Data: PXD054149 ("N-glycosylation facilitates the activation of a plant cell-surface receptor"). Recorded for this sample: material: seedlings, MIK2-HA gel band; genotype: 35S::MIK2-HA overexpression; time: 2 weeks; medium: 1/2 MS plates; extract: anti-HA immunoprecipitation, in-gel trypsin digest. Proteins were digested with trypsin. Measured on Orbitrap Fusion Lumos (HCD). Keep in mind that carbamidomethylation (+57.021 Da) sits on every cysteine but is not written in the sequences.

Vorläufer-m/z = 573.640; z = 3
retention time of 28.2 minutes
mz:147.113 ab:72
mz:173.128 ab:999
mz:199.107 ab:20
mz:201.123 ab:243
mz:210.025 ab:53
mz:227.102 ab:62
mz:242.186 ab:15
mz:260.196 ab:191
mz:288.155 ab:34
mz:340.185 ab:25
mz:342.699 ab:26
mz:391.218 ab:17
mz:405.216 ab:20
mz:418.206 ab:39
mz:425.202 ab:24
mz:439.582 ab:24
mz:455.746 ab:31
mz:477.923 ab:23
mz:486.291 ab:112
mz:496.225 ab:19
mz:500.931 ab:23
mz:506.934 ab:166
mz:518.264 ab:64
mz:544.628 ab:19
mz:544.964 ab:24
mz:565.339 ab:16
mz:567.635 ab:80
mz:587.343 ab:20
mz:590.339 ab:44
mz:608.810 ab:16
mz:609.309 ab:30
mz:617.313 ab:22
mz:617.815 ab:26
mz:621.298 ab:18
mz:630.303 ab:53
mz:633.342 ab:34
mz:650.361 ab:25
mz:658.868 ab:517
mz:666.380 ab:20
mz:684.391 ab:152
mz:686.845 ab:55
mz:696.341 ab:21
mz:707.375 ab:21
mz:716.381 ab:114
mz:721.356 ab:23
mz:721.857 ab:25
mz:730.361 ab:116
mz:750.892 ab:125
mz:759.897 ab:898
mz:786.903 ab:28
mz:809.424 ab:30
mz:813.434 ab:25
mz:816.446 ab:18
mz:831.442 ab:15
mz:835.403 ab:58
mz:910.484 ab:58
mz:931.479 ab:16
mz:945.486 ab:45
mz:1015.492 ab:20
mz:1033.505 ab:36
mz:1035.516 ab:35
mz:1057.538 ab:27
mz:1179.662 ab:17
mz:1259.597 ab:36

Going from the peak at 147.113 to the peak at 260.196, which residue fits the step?
Taking the difference yields 113.083, in agreement with leucine or isoleucine (L/I), residue mass 113.084.

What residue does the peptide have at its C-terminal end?
K, lysine.

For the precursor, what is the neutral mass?
Applying (m/z − 1.00728) × 3 yields 1717.898 Da.

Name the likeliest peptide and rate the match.
SISDHRLPEPTPEIK
Assignment confidence: 0.99

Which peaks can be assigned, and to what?
y1 (147.113) | y2 (260.196) | y4 (486.291) | y5 (587.343) | y6 (684.391) | y6++ (342.699) | y7 (813.434) | y8 (910.484) | y8++ (455.746) | y10 (1179.662) | y10++ (590.339) | y11++ (658.868) | y12++ (716.381) | y12+++ (477.923) | y13++ (759.897) | y13+++ (506.934) | y14++ (816.446) | y14+++ (544.628) | b2 (201.123) | b3 (288.155) | b6 (696.341) | b7 (809.424) | b7++ (405.216) | b9 (1035.516) | b9++ (518.264) | b11++ (617.313) | b13++ (730.361) | b14++ (786.903) | y2-H2O (242.186) | y6-H2O (666.380) | y11-NH3++ (650.361) | y12-H2O++ (707.375) | y13-H2O++ (750.892) | b13-H2O++ (721.356) | a2 (173.128) | p-H2O+++ (567.635) | int PT (199.107) | int PE (227.102) | int LPE (340.185) | int PEPT (425.202) | int SDHR (496.225) | y14+++ 13C (544.964) | b11++ 13C (617.815) | b13-H2O++ 13C (721.857)